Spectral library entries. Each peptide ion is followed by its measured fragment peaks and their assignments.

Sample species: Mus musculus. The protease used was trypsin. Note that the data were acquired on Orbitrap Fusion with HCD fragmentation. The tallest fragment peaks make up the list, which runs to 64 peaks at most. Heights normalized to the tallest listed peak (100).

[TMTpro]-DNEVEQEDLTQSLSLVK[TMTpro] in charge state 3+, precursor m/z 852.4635
(136.077; 7)
(173.494; 73)
(173.504; 100)
(174.719; 6)
(177.526; 6)
(198.088; 9)
(201.124; 11)
(205.658; 6)
(230.115; 8)
(230.171; 11)
(233.181; 8)
(258.110; 7)
(272.174; 11)
(305.217; 15) = cleaved tag
(324.229; 9)
(329.596; 7)
(381.702; 12)
(406.267; 8)
(420.246; 15) = b1
(434.260; 60)
(446.227; 9)
(451.324; 89) = y1
(454.528; 7)
(476.481; 8)
(476.526; 14)
(476.566; 13)
(476.602; 13)
(483.259; 8)
(550.394; 65) = y2
(564.409; 10)
(624.511; 7)
(628.344; 11)
(644.398; 17)
(663.333; 34) = b3
(663.480; 18) = y3
(708.795; 8)
(721.077; 7)
(734.516; 45)
(750.509; 26) = y4
(757.482; 17)
(762.402; 52) = b4
(768.435; 9)
(812.975; 16)
(849.543; 40)
(856.551; 17)
(891.445; 52) = b5
(948.612; 18)
(950.628; 17) = y6
(971.578; 21)
(1019.501; 16) = b6
(1061.693; 9)
(1148.546; 13) = b7
(1198.669; 10)
(1263.576; 30) = b8
(1270.834; 9)
(1271.833; 28)
(1283.529; 10)
(1283.934; 8)
(1376.652; 15) = b9
(1543.943; 15)
(1548.939; 12)
(1796.274; 11)
(1850.034; 9)
(1884.400; 9)
Conf.: secure, 99%

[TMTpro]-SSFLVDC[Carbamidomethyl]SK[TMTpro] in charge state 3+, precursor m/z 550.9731
(110.071; 7)
(120.081; 36) = immonium F
(136.076; 16)
(173.496; 28)
(173.506; 8)
(175.119; 10)
(183.149; 9)
(194.648; 8)
(211.144; 7)
(230.170; 14)
(233.180; 8)
(235.119; 6)
(260.675; 7) = y2-H2O²⁺
(276.065; 5) = int(DC[Carbamidomethyl])
(277.656; 6)
(305.216; 34) = cleaved tag
(326.183; 6)
(388.289; 29)
(392.248; 10) = b1
(417.247; 5)
(418.300; 6)
(425.807; 15)
(436.257; 6)
(450.320; 9)
(451.321; 90) = y1
(461.270; 8) = b2-H2O
(461.307; 5)
(476.328; 5)
(479.280; 28) = b2
(489.296; 6)
(490.296; 13)
(490.329; 10)
(493.278; 33)
(508.301; 11)
(538.354; 56) = y2
(554.305; 5)
(562.353; 5)
(564.406; 12)
(565.365; 10)
(580.361; 10)
(598.354; 28) = a3
(608.338; 14) = b3-H2O
(616.353; 6)
(616.687; 10)
(625.358; 6)
(626.349; 100) = b3
(651.358; 24)
(653.360; 10)
(675.422; 11)
(693.449; 8)
(694.405; 5)
(698.386; 15) = y3
(703.416; 29)
(707.875; 5)
(708.371; 9)
(711.439; 18) = a4
(722.395; 7)
(739.434; 81) = b4
(813.413; 24) = y4
(816.498; 6)
(836.439; 15)
(838.501; 8) = b5
(942.453; 21)
(953.529; 9) = b6
Conf.: secure, 99%